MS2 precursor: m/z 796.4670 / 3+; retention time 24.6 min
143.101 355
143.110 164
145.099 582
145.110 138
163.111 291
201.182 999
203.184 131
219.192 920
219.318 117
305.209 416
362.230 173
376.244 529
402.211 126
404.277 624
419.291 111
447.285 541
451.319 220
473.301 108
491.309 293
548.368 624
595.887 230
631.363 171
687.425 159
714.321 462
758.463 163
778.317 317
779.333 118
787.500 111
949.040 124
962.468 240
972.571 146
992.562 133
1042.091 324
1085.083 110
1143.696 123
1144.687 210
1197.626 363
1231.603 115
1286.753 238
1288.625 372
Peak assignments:
* 404.28 = b1
* 305.21 = whole tag
* 1197.63 = y9
* 491.31 = b2
* 595.89 = b6++
* 451.32 = y1
* 758.46 = b5
* 687.43 = b4
* 992.56 = y14++
* 949.04 = y13++
* 473.30 = b2-H2O
Possible peptides:
#1 (+304.21)-VSPVAK(+304.21)PASETSSSK(+304.21) (90%)
Formula: C83[13C]21H179N26[15N]3O33
Calculated monoisotopic mass: 2386.3836 Da
Mass error: -1.8 ppm
Backbone bonds with an ion: 6 of 14
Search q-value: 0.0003
Protein match: Translation initiation factor eIF2B subunit delta (C7M84_018505, A0A3R7PYM2)
Position in protein: 260-274
Organism: Penaeus vannamei
Precursor neutral mass: 2386.379 Da

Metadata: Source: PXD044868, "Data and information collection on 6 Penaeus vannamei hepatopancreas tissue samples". Taxon: Penaeus vannamei. Sample conditions: material: hepatopancreas; treatment: white spot syndrome virus infection; time: 12 h post infection. Enzymatic digestion was performed using trypsin. Which instrument? Q Exactive HF.